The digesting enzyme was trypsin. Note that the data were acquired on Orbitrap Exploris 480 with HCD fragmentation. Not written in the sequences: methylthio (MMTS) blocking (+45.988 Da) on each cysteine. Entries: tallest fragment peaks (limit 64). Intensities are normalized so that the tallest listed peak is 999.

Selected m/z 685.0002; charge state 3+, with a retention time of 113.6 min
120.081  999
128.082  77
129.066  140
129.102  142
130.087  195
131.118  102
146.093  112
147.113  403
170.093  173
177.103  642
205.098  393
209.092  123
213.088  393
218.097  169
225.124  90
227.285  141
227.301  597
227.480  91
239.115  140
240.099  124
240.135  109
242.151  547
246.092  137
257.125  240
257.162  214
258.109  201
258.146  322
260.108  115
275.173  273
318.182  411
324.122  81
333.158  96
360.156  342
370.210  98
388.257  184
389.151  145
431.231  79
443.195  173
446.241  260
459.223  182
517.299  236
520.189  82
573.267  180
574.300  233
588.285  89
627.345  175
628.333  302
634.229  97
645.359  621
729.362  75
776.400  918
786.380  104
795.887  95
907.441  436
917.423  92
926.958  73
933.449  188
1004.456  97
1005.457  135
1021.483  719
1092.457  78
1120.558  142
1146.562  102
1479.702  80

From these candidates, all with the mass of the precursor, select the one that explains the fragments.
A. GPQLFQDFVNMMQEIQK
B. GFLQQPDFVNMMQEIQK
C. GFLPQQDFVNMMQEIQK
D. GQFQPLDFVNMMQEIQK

Answer: B

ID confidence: near certain
Fragment ions:
* 120.08 = F immonium
* 129.10 = y1-H2O
* 130.09 = y1-NH3
* 147.11 = y1
* 177.10 = a2
* 205.10 = b2
* 213.09 = internal PD
* 218.10 = internal NM-CO
* 240.10 = internal QE-H2O
* 242.15 = internal LQ
* 246.09 = internal NM
* 257.13 = internal QQ
* 257.16 = y2-H2O
* 258.11 = internal QE
* 258.15 = y2-NH3
* 260.11 = internal MQ
* 275.17 = y2
* 318.18 = b3
* 360.16 = internal PDF
* 370.21 = internal LQQ
* 388.26 = y3
* 389.15 = internal MQE
* 446.24 = b4
* 459.22 = internal PDFV
* 517.30 = y4
* 520.19 = internal MMQE
* 573.27 = internal PDFVN
* 574.30 = b5
* 627.35 = y5-H2O
* 628.33 = y5-NH3
* 645.36 = y5
* 776.40 = y6
* 786.38 = b7
* 907.44 = y7
* 933.45 = b8
* 1004.46 = y8-NH3
* 1021.48 = y8
* 1120.56 = y9
* 1146.56 = b10
* 1479.70 = y12